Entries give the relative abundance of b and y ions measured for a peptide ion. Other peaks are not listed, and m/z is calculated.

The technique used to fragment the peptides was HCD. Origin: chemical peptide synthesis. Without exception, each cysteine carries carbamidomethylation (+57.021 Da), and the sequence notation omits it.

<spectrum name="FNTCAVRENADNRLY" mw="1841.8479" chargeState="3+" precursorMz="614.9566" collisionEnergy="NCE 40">
<peak_list>
<pt mz="182.081" intensity="11" annotation="y1"/>
<pt mz="262.119" intensity="26" annotation="b2"/>
<pt mz="295.165" intensity="4" annotation="y2"/>
<pt mz="363.166" intensity="7" annotation="b3"/>
<pt mz="376.190" intensity="1" annotation="y6²⁺"/>
<pt mz="451.266" intensity="4" annotation="y3"/>
<pt mz="565.309" intensity="100" annotation="y4"/>
<pt mz="575.784" intensity="10" annotation="y9²⁺"/>
<pt mz="625.318" intensity="15" annotation="y10²⁺"/>
<pt mz="660.836" intensity="34" annotation="y11²⁺"/>
<pt mz="680.336" intensity="12" annotation="y5"/>
<pt mz="693.302" intensity="2" annotation="b6"/>
<pt mz="740.852" intensity="27" annotation="y12²⁺"/>
<pt mz="751.373" intensity="8" annotation="y6"/>
<pt mz="774.852" intensity="2" annotation="b13²⁺"/>
<pt mz="791.376" intensity="32" annotation="y13²⁺"/>
<pt mz="848.397" intensity="20" annotation="y14²⁺"/>
<pt mz="849.404" intensity="4" annotation="b7"/>
<pt mz="865.416" intensity="9" annotation="y7"/>
<pt mz="994.459" intensity="11" annotation="y8"/>
</peak_list>
</spectrum>

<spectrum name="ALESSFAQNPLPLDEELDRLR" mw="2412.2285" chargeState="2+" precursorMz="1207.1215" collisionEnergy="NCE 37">
<peak_list>
<pt mz="175.119" intensity="54" annotation="y1"/>
<pt mz="185.128" intensity="41" annotation="b2"/>
<pt mz="288.203" intensity="44" annotation="y2"/>
<pt mz="314.171" intensity="20" annotation="b3"/>
<pt mz="401.203" intensity="16" annotation="b4"/>
<pt mz="444.304" intensity="100" annotation="y3"/>
<pt mz="488.235" intensity="15" annotation="b5"/>
<pt mz="559.331" intensity="4" annotation="y4"/>
<pt mz="628.336" intensity="32" annotation="y10²⁺"/>
<pt mz="635.304" intensity="12" annotation="b6"/>
<pt mz="672.415" intensity="14" annotation="y5"/>
<pt mz="684.878" intensity="4" annotation="y11²⁺"/>
<pt mz="706.341" intensity="15" annotation="b7"/>
<pt mz="733.404" intensity="38" annotation="y12²⁺"/>
<pt mz="790.426" intensity="12" annotation="y13²⁺"/>
<pt mz="801.458" intensity="9" annotation="y6"/>
<pt mz="834.399" intensity="11" annotation="b8"/>
<pt mz="854.455" intensity="6" annotation="y14²⁺"/>
<pt mz="889.973" intensity="11" annotation="y15²⁺"/>
<pt mz="930.500" intensity="64" annotation="y7"/>
<pt mz="948.442" intensity="10" annotation="b9"/>
<pt mz="963.508" intensity="10" annotation="y16²⁺"/>
<pt mz="1007.024" intensity="4" annotation="y17²⁺"/>
<pt mz="1045.527" intensity="10" annotation="y8"/>
<pt mz="1050.540" intensity="25" annotation="y18²⁺"/>
<pt mz="1115.061" intensity="5" annotation="y19²⁺"/>
<pt mz="1158.579" intensity="6" annotation="b11"/>
<pt mz="1158.611" intensity="6" annotation="y9"/>
<pt mz="1255.664" intensity="26" annotation="y10"/>
<pt mz="1465.801" intensity="18" annotation="y12"/>
<pt mz="1579.844" intensity="8" annotation="y13"/>
</peak_list>
</spectrum>

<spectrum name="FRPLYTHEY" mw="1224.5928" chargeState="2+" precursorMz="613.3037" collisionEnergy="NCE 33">
<peak_list>
<pt mz="182.081" intensity="14" annotation="y1"/>
<pt mz="304.177" intensity="20" annotation="b2"/>
<pt mz="311.124" intensity="4" annotation="y2"/>
<pt mz="389.716" intensity="3" annotation="b6²⁺"/>
<pt mz="448.183" intensity="16" annotation="y3"/>
<pt mz="458.245" intensity="40" annotation="b7²⁺"/>
<pt mz="514.314" intensity="6" annotation="b4"/>
<pt mz="522.767" intensity="44" annotation="b8²⁺"/>
<pt mz="549.230" intensity="7" annotation="y4"/>
<pt mz="677.377" intensity="28" annotation="b5"/>
<pt mz="712.294" intensity="3" annotation="y5"/>
<pt mz="778.425" intensity="100" annotation="b6"/>
<pt mz="915.484" intensity="30" annotation="b7"/>
<pt mz="922.430" intensity="13" annotation="y7"/>
</peak_list>
</spectrum>